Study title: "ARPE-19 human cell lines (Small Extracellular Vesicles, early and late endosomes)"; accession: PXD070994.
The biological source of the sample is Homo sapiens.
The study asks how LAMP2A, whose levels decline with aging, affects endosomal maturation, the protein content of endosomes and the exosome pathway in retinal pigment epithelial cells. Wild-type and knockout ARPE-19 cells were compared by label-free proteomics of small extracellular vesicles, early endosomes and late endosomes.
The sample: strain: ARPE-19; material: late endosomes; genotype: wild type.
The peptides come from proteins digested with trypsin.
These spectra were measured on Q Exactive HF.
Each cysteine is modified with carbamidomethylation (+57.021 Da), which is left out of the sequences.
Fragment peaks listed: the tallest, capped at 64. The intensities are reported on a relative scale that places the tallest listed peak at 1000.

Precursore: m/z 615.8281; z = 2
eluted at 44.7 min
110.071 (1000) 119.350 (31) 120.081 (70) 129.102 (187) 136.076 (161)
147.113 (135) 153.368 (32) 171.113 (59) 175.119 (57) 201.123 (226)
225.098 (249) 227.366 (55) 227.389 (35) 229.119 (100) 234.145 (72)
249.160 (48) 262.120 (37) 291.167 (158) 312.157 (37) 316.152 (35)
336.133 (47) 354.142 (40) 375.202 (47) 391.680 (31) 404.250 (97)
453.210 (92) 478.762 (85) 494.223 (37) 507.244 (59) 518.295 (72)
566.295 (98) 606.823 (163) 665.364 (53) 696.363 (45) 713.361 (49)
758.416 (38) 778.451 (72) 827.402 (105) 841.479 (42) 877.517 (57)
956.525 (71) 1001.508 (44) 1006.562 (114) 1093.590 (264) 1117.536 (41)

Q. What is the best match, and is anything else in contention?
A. HSEVLFNLGSK (99%)

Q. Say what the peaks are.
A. 110.07 Imm-H | 120.08 Imm-F | 129.10 y1-H2O | 147.11 y1 | 171.11 int LG | 201.12 int EV-CO | 225.10 b2 | 229.12 int EV | 234.15 y2 | 262.12 int FN | 291.17 y3 | 316.15 int SEV | 336.13 b3-H2O | 354.14 b3 | 375.20 int LFN | 404.25 y4 | 453.21 b4 | 518.30 y5 | 566.30 b5 | 606.82 precursor-H2O++ | 665.36 y6 | 713.36 b6 | 778.45 y7 | 827.40 b7 | 877.52 y8 | 1006.56 y9 | 1093.59 y10

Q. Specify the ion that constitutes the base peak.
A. m/z 110.071 represents Imm-H, namely the immonium ion of histidine.

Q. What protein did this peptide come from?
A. GPI ethanolamine phosphate transferase 2, catalytic subunit (PIGG, Q5H8A4), residues 397 to 407.

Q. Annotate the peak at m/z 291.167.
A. The ion at m/z 291.167 is y3, corresponding to the last 3 residues (GSK), charge 1+.